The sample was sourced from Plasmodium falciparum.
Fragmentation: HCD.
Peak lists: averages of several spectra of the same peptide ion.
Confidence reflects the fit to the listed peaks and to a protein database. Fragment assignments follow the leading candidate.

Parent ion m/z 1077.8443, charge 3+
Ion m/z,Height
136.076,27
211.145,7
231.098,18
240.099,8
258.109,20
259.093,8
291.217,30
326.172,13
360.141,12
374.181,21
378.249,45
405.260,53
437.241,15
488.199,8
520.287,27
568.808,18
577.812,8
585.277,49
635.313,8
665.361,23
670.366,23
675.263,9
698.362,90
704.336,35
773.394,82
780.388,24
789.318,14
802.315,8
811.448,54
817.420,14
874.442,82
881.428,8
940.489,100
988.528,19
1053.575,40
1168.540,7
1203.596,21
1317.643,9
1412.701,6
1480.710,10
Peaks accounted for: y1 291.217 | y2 405.260 | y3 520.287 | y4 635.313 | y5 802.315 | b2 374.181 | b4 585.277 | b5 698.362 | b6 811.448 | b7 940.489 | b8 1053.575 | b11 1412.701 | y5-H3PO4 704.336 | y6-H3PO4 817.420 | y7-H3PO4 874.442 | y10-H3PO4 1203.596 | y11-H3PO4 1317.643 | y12-H3PO4 1480.710 | a5 670.366 | int TE 231.098 | int EQ-H2O 240.099 | int EQ 258.109 | int EE 259.093 | int TEE 360.141 | int TEEQ 488.199 | imm. Y 136.076
Candidates, best first:
* [+144.1021]-DNPNILEITEEQIYNSELGIS[+79.9663]DDNK[+144.1021] [0.99]
Elemental formula: C129[13C]6H216N33[15N]2O54P; Monoisotopic mass: 3230.5111 Da; Explained intensity: 73%; Order not shown by the fragments: D1-N2, P3-N4, T9-E11, Q12-I20